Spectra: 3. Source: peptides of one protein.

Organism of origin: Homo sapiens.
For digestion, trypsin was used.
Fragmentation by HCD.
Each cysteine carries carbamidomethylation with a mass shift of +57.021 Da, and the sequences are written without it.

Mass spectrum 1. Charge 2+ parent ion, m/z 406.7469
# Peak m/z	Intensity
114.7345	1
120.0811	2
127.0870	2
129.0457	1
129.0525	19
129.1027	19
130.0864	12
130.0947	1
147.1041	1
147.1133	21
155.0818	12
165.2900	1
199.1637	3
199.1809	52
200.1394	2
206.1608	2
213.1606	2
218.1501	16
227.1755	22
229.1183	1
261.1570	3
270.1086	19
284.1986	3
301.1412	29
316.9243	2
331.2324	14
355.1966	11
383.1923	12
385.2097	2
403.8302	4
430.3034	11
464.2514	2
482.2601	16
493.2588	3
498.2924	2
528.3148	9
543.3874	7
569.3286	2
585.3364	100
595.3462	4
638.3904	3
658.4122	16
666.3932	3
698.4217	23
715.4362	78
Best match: PGDIVLAK
Probability correct: 99%
Annotation:
127.09 a2+
129.10 y1-H2O+
130.09 y1-NH3+
147.11 y1+
155.08 b2+
200.14 y2-H2O+
213.16 int. IV
218.15 y2+
229.12 int. DI
270.11 b3+
284.20 int. VLA
331.23 y3+
355.20 a4+
383.19 b4+
385.21 int. GDIV
430.30 y4+
464.25 b5-H2O+
482.26 b5+
543.39 y5+
595.35 b6+
658.41 y6+
715.44 y7+

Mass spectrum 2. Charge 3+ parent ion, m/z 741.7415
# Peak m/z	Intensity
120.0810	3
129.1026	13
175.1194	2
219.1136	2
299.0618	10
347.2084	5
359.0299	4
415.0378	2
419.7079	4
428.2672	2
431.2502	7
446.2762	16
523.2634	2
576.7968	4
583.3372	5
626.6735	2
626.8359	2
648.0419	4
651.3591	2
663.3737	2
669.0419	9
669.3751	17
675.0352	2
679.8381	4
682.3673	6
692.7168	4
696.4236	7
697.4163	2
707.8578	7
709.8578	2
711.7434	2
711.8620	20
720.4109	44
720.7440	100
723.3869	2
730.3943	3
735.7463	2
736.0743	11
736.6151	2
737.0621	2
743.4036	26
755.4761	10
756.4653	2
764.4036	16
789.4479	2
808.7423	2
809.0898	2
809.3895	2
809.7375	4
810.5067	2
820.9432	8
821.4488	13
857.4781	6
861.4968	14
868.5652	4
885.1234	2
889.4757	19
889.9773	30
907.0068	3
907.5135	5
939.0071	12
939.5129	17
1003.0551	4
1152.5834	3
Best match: FAKVHILYVGSM[Oxidation]PLKNSFR
Probability correct: 99%
Annotation:
120.08 imm(F)
175.12 y1+
219.11 b2+
347.21 b3+
428.27 b4-H2O+
431.25 y7++
446.28 b4+
523.26 y4+
576.80 y10++
583.34 b5+
651.36 y5+
669.04 y17+++
669.38 y17+++ M+1
692.72 y18+++
696.42 b6+
707.86 y12++
720.41 parent-CH4SO+++
720.74 parent-CH4SO+++ M+1
730.39 b13++
735.75 parent-H2O+++
736.07 parent-NH3+++
764.40 y13++
820.94 y14++
821.45 y14++ M+1
857.48 y15-CH4SO++
861.50 y7+
889.48 y15++
889.98 y15++ M+1
907.01 y16-CH4SO++
907.51 y16-CH4SO++ M+1
939.01 y16++
939.51 y16++ M+1
1003.06 y17++
1152.58 y10+

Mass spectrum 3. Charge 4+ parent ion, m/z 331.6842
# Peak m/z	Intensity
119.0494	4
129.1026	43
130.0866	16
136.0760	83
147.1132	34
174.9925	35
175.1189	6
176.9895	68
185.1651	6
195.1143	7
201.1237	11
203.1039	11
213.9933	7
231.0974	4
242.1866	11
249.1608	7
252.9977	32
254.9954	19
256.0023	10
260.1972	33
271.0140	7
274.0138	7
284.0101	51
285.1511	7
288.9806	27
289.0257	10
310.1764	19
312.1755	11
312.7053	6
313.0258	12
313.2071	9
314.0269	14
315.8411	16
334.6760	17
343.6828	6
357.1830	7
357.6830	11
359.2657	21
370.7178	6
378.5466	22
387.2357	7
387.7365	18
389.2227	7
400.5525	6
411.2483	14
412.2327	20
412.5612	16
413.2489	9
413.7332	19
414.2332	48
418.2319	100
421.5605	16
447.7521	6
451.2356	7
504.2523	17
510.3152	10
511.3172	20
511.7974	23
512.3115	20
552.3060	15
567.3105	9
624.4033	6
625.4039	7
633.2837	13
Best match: ATEKDKVEIYK
Probability correct: 99%
Annotation:
129.10 y1-H2O+
130.09 y1-NH3+
136.08 imm(Y)
147.11 y1+
310.18 y2+
418.23 y10+++
447.75 y7++
451.24 b8++
511.80 y8++
552.31 y4+
567.31 y9-H2O++

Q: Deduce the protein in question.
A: Exosome complex component CSL4 (EXOSC1, Q9Y3B2).

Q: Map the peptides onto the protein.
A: FAKVHILYVGSMPLKNSFR (82-100), ATEKDKVEIYK (110-120), PGDIVLAK (124-131).

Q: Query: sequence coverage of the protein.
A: 38 out of 195 residues (19%).